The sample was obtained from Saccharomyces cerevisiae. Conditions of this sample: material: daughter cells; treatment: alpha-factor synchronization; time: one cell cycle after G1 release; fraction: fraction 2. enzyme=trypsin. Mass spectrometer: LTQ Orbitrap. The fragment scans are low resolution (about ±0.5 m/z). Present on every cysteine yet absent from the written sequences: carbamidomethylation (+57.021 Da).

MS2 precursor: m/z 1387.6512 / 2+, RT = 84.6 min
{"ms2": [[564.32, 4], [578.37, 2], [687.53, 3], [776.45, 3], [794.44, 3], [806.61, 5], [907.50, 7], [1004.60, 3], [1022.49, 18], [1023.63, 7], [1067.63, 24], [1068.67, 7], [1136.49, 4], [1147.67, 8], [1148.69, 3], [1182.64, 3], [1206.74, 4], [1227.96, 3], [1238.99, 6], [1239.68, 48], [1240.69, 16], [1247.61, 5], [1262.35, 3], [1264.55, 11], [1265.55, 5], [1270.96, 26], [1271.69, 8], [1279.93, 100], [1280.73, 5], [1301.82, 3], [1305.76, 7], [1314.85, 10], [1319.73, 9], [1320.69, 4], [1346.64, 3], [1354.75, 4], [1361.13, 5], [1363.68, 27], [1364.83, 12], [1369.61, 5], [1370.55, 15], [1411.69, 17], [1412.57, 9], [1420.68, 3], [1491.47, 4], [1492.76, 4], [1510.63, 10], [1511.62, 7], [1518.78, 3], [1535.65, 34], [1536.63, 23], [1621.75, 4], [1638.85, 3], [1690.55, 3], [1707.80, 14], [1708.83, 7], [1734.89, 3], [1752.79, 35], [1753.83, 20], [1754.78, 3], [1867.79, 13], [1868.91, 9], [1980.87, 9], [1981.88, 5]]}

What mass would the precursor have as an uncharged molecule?
(m/z − 1.00728) × 2 = 2773.288 Da.

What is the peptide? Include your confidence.
SEPHITELDNQVGDGDCGYTLVAGVK 0.99

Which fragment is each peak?
b5 564.32 | y7 687.53 | b7-H2O 776.45 | b7 794.44 | b9-H2O 1004.60 | b9 1022.49 | b9 13C 1023.63 | y10 1067.63 | y10 13C 1068.67 | b10 1136.49 | y11 1182.64 | y12 1239.68 | y12 13C 1240.69 | b11-NH3 1247.61 | b11 1264.55 | b11 13C 1265.55 | y24++ 1279.93 | b25++ 1314.85 | b12-NH3 1346.64 | y13 1354.75 | b12 1363.68 | b12 13C 1364.83 | y14 1411.69 | y14 13C 1412.57 | b13 1420.68 | y15-H2O 1492.76 | y15 1510.63 | y15 13C 1511.62 | b14-NH3 1518.78 | b14 1535.65 | b14 13C 1536.63 | y16-NH3 1621.75 | y16 1638.85 | b16 1707.80 | b16 13C 1708.83 | y17-H2O 1734.89 | y17 1752.79 | y17 13C 1753.83 | b17 or y18 1867.79 | y19 1980.87 | y19 13C 1981.88

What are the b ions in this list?
b5, b7, b9, b10, b11, b12, b13, b14, b16 and b25.

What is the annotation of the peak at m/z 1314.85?
The peak at m/z 1314.85 is the ion b25++, which here means the first 25 residues (SEPHITELDNQVGDGDCGYTLVAGV), charge 2+.

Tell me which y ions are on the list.
y7, y10, y11, y12, y13, y14, y15, y16, y17, y19 and y24.

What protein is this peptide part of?
Dihydroxyacetone kinase 1 (DAK1, P54838), residues 402 to 427.